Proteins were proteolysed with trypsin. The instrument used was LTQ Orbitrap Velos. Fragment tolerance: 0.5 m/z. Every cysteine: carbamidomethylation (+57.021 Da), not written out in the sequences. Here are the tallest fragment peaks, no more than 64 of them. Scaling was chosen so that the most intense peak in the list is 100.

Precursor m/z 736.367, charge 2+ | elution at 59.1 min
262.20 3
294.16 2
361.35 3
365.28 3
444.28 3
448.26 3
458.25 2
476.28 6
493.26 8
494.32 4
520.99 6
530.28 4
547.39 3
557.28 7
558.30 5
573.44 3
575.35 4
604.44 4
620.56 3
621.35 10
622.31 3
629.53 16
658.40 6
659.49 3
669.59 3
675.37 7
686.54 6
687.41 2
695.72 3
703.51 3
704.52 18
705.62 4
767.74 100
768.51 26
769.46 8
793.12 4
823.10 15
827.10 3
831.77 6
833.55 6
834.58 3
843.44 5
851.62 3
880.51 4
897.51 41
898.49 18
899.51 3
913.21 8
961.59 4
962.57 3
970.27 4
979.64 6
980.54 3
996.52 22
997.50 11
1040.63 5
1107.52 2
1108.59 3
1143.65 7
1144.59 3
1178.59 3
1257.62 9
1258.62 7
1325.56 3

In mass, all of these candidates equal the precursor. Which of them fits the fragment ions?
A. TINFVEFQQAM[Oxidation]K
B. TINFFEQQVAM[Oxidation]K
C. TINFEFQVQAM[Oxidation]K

Which one? A, TINFVEFQQAM[Oxidation]K. Looking at matched b and y ions, we get 18 for A, 11 for B and 13 for C.

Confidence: 99%
Peak assignments:
  294.16 y(2)
  365.28 y(3)
  448.26 a(4)
  458.25 b(4)-H2O
  493.26 y(4)
  547.39 a(5)
  557.28 b(5)-H2O
  575.35 b(5)
  604.44 y(5)-NH3
  621.35 y(5)
  622.31 y(5) iso1
  629.53 y(10) 2+
  704.52 b(6)
  705.62 b(6) iso1
  833.55 b(7)-H2O
  851.62 b(7)
  880.51 y(7)-NH3
  897.51 y(7)
  898.49 y(7) iso1
  961.59 b(8)-H2O
  979.64 b(8)
  980.54 b(8) iso1
  996.52 y(8)
  997.50 y(8) iso1
  1107.52 b(9)
  1143.65 y(9)
  1144.59 y(9) iso1
  1178.59 b(10)
  1257.62 y(10)
  1258.62 y(10) iso1
  1325.56 b(11)